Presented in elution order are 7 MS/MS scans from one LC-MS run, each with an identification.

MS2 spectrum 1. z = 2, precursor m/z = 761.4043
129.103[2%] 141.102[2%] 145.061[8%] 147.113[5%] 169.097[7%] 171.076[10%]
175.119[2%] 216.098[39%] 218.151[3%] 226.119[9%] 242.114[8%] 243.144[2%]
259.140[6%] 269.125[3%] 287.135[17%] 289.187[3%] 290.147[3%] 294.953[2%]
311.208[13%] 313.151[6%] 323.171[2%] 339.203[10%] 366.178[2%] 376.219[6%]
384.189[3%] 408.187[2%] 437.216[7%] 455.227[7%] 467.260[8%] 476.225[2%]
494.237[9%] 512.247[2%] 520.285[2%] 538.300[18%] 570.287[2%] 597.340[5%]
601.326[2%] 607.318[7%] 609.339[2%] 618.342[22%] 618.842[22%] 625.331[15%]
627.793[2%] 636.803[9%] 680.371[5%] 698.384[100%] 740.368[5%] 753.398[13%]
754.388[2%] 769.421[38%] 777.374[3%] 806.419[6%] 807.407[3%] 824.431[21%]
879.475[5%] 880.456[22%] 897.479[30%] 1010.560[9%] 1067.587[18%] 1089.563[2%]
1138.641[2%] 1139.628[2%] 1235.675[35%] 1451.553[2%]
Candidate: SGAAPAGIQAPPQSAAK, 0.99
Formula: C65H108N20O22 | Monoisotopic mass: 1520.7947 Da | Mass error: -0.4 ppm | Measured neutral mass: 1520.794 Da | Stretches of unproven order: S1-G2, P12-Q13
Matched peaks: 129.103: y1-H2O, 141.102: int. AP-CO, 145.061: b2, 147.113: y1, 169.097: int. AP, 216.098: b3, 218.151: y2, 226.119: int. PQ, 259.140: a4, 269.125: b4-H2O, 287.135: b4, 289.187: y3, 313.151: int. PQS, 323.171: int. PPQ, 339.203: int. PAGI, 366.178: b5-H2O, 376.219: y4, 384.189: b5, 437.216: b6-H2O, 455.227: b6, 467.260: int. PAGIQ, 494.237: b7-H2O, 512.247: b7, 538.300: int. PAGIQA, 597.340: a8, 601.326: y6, 607.318: b8-H2O, 609.339: y13-H2O(2+), 618.342: y13(2+), 618.842: y13(2+) isotope, 625.331: b8, 680.371: y7-H2O, 698.384: y7, 769.421: y8, 806.419: b10-H2O, 807.407: b10-NH3, 824.431: b10, 879.475: y9-H2O, 880.456: y9-NH3, 897.479: y9, 1010.560: y10, 1067.587: y11, 1235.675: y13

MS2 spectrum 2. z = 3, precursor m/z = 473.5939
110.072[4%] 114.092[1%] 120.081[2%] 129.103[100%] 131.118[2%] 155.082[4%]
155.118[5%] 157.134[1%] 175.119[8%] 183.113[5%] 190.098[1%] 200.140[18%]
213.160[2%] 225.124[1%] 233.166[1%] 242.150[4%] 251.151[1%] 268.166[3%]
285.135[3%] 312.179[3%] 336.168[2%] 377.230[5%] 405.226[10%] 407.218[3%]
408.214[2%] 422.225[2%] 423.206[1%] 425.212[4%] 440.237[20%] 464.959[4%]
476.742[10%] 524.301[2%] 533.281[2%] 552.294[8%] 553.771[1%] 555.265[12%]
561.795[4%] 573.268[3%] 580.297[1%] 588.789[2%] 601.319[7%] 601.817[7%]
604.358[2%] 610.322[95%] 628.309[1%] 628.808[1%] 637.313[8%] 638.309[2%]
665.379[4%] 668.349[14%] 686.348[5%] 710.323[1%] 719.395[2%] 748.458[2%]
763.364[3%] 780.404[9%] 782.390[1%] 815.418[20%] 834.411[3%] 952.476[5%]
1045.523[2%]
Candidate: AKPGLHFIDQHR, 0.99
Formula: C64H99N21O16 | Monoisotopic mass: 1417.7579 Da | Mass error: +1.4 ppm | Measured neutral mass: 1417.760 Da | Stretches of unproven order: A1-K2
Matched peaks: 110.072: imm(H), 120.081: imm(F), 155.082: int. PG, 175.119: y1, 183.113: b2-NH3, 200.140: b2, 251.151: int. LH, 268.166: int. PGL, 285.135: int. HF, 312.179: y2, 405.226: int. PGLH, 407.218: y10(3+), 408.214: y6(2+), 422.225: y3-H2O, 423.206: y3-NH3, 440.237: y3, 476.742: y7(2+), 533.281: y8(2+), 552.294: int. PGLHF, 555.265: y4, 561.795: y9(2+), 601.319: y10-H2O(2+), 601.817: y10-H2O(2+) isotope, 604.358: b6, 610.322: y10(2+), 665.379: int. PGLHFI, 668.349: y5, 815.418: y6, 952.476: y7

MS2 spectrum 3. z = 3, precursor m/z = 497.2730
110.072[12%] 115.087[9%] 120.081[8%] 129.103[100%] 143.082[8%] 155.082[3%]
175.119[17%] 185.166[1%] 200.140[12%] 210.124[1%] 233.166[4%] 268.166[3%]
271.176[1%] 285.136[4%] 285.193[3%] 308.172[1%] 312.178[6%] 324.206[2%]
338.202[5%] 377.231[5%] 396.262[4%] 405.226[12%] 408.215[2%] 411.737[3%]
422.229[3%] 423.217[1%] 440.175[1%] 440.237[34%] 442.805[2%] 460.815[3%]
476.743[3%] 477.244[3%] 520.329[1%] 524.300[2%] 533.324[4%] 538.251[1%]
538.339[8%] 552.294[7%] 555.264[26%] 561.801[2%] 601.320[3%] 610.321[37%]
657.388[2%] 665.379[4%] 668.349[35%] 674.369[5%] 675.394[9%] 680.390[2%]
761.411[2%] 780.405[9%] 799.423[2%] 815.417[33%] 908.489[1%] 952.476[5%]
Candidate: AAKPGLHFIDQHR, 0.99
Formula: C67H104N22O17 | Monoisotopic mass: 1488.7950 Da | Mass error: +1.5 ppm | Measured neutral mass: 1488.797 Da | Stretches of unproven order: G5-L6
Matched peaks: 110.072: imm(H), 115.087: a2, 120.081: imm(F), 143.082: b2, 155.082: int. PG, 175.119: y1, 200.140: int. AK, 268.166: int. PGL, 271.176: b3, 285.136: int. HF, 308.172: int. GLH, 312.178: y2, 338.202: b7(2+), 396.262: int. KPGL, 405.226: int. PGLH, 408.215: y6(2+), 411.737: b8(2+), 422.229: y3-H2O, 440.237: y3, 476.743: y7(2+), 477.244: y7(2+) isotope, 520.329: b6-H2O, 538.339: b6, 552.294: int. PGLHF, 555.264: y4, 561.801: y9(2+), 601.320: y10-H2O(2+), 610.321: y10(2+), 657.388: b7-H2O, 665.379: int. PGLHFI, 668.349: y5, 674.369: y11(2+), 675.394: b7, 815.417: y6, 952.476: y7

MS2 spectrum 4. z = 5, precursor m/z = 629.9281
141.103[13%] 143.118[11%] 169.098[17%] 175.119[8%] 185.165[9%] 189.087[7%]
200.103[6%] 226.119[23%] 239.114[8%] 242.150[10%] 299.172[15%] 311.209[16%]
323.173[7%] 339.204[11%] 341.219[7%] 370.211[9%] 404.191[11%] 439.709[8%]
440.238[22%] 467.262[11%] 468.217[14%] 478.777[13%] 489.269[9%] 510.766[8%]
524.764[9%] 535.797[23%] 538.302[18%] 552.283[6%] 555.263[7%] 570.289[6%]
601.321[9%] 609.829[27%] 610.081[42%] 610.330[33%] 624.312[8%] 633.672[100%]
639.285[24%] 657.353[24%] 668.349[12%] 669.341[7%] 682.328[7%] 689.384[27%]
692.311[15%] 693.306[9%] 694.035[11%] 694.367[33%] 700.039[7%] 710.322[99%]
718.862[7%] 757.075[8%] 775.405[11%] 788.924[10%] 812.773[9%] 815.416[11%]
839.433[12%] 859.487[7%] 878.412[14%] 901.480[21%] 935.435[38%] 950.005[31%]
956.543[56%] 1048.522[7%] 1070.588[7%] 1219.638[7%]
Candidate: THQGSGAAPAGIQAPPQSAAKPGLHFIDQHR, 0.98
Formula: C137H213N45O41 | Monoisotopic mass: 3144.5966 Da | Mass error: +2.4 ppm | Measured neutral mass: 3144.604 Da | Stretches of unproven order: T1-H2, Q3-A7, P16-Q17, S18-K21, P22-H25, Q29-H30
Matched peaks: 141.103: int. AP-CO, 169.098: int. AP, 175.119: y1, 200.103: int. QA, 226.119: int. PQ, 239.114: b2, 242.150: int. IQ, 299.172: int. GIQ, 323.173: int. PPQ, 339.204: int. PAGI, 370.211: int. AGIQ, 404.191: b9(2+), 439.709: b10(2+), 440.238: y3, 467.262: int. PAGIQ, 468.217: b11(2+), 524.764: b12(2+), 538.302: int. PAGIQA, 555.263: y4, 601.321: y16(3+), 624.312: b14(2+), 633.672: y17(3+), 639.285: b7, 657.353: y18(3+), 668.349: y5, 682.328: a8, 692.311: b8-H2O, 700.039: y19(3+), 710.322: b8, 788.924: y14(2+), 812.773: y23(3+), 815.416: y6, 878.412: b10, 901.480: y16(2+), 935.435: b11, 950.005: y17(2+), 1048.522: b12, 1219.638: y10

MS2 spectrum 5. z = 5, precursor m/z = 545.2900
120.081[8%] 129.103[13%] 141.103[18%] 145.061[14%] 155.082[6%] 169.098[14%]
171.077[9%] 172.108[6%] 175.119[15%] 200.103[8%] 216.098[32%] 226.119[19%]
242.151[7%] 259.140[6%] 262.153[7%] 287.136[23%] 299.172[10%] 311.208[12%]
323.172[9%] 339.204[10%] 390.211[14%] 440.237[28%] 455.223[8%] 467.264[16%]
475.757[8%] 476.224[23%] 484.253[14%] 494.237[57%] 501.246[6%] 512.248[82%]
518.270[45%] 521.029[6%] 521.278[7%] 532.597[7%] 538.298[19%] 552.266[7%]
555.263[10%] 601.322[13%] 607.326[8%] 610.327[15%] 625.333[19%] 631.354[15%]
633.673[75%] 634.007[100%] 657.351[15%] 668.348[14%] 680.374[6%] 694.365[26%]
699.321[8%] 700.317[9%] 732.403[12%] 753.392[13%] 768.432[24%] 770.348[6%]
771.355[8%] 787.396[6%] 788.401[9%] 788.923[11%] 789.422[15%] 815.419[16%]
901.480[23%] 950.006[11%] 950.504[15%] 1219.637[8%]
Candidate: SGAAPAGIQAPPQSAAKPGLHFIDQHR, 0.99
Formula: C120H188N38O35 | Monoisotopic mass: 2721.4099 Da | Mass error: +1.4 ppm | Measured neutral mass: 2721.414 Da | Stretches of unproven order: S1-G2, P5-A6, P12-Q13, S14-K17, P18-H21, Q25-H26
Matched peaks: 120.081: imm(F), 141.103: int. AP-CO, 145.061: b2, 155.082: int. PG, 169.098: int. AP, 172.108: int. QA-CO, 175.119: y1, 200.103: int. QA, 216.098: b3, 226.119: int. PQ, 242.151: int. IQ, 259.140: a4, 287.136: b4, 299.172: int. GIQ, 323.172: int. PPQ, 339.204: int. PAGI, 440.237: y3, 455.223: b6, 467.264: int. PAGIQ, 484.253: a7, 494.237: b7-H2O, 512.248: b7, 538.298: int. PAGIQA, 555.263: y4, 601.322: y16(3+), 607.326: b8-H2O, 610.327: y10(2+), 625.333: b8, 633.673: y17(3+), 634.007: y17(3+) isotope, 657.351: y18(3+), 668.348: y5, 753.392: b9, 788.923: y14(2+), 789.422: y14(2+) isotope, 815.419: y6, 901.480: y16(2+), 950.006: y17(2+), 950.504: y17(2+) isotope, 1219.637: y10

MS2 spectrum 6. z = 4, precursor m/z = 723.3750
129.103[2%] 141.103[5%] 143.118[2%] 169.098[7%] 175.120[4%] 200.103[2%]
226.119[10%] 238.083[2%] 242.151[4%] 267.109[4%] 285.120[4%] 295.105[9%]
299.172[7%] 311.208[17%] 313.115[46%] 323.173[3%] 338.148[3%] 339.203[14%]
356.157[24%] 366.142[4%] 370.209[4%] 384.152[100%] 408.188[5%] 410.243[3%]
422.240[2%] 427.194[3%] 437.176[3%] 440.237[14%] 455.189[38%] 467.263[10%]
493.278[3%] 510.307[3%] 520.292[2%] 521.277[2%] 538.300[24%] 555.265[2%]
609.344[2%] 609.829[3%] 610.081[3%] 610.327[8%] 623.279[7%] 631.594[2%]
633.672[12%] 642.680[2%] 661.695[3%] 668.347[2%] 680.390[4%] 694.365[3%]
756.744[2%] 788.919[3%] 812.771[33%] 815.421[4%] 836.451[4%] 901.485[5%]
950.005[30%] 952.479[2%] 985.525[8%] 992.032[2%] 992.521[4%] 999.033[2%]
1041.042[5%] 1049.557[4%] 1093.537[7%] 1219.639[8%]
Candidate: [Gln->pyro-Glu]-QGSGAAPAGIQAPPQSAAKPGLHFIDQHR, 0.99
Formula: C127H196N40O38 | Monoisotopic mass: 2889.4634 Da | Mass error: +2.6 ppm | Measured neutral mass: 2889.471 Da | Stretches of unproven order: Q1-G4, P7-A8, G9-I10, P14-Q15, S16-K19, P20-L22, Q27-H28
Matched peaks: 141.103: int. AP-CO, 169.098: int. AP, 175.120: y1, 200.103: int. QA, 226.119: int. PQ, 238.083: b3-H2O, 242.151: int. IQ, 285.120: a4, 295.105: b4-H2O, 299.172: int. GIQ, 313.115: b4, 323.173: int. PPQ, 339.203: int. PAGI, 356.157: a5, 366.142: b5-H2O, 370.209: int. AGIQ, 384.152: b5, 410.243: int. IQAP, 427.194: a6, 437.176: b6-H2O, 440.237: y3, 455.189: b6, 467.263: int. PAGIQ, 538.300: int. PAGIQA, 555.265: y4, 610.327: y10(2+), 623.279: b8, 633.672: y17(3+), 668.347: y5, 756.744: y21(3+), 788.919: y14(2+), 812.771: y23(3+), 815.421: y6, 836.451: y24(3+), 901.485: y16(2+), 950.005: y17(2+), 952.479: y7, 985.525: y18(2+), 1041.042: y19-NH3(2+), 1049.557: y19(2+), 1219.639: y10

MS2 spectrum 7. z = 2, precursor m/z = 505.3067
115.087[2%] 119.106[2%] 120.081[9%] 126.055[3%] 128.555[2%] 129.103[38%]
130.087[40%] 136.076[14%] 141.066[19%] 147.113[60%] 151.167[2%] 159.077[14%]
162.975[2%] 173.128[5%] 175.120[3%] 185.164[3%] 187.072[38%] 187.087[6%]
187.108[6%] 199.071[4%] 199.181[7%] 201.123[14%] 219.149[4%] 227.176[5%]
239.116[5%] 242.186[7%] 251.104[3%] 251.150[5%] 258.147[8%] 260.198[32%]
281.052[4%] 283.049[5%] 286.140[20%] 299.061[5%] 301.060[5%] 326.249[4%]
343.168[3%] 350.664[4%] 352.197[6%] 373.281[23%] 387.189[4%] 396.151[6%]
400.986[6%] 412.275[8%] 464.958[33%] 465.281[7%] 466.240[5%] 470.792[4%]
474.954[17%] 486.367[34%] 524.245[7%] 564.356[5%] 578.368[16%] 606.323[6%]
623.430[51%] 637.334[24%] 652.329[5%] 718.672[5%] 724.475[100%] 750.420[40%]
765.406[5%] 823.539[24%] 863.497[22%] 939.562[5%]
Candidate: ADVTHLLLK, 0.99
Formula: C46H80N12O13 | Monoisotopic mass: 1008.5968 Da | Mass error: +2.0 ppm | Measured neutral mass: 1008.599 Da | Stretches of unproven order: A1-D2
Matched peaks: 129.103: y1-H2O, 130.087: y1-NH3, 147.113: y1, 159.077: a2, 173.128: int. VT-CO, 187.072: b2, 199.181: int. LL-CO, 201.123: int. VT, 227.176: int. LL, 239.116: int. TH, 242.186: y2-H2O, 251.150: int. HL, 258.147: a3, 260.198: y2, 286.140: b3, 352.197: int. THL, 373.281: y3, 387.189: b4, 412.275: y7(2+), 465.281: int. THLL, 486.367: y4, 524.245: b5, 623.430: y5, 637.334: b6, 724.475: y6, 750.420: b7, 823.539: y7, 863.497: b8

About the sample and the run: Organism: Homo sapiens. The experiment used HCD for fragmentation.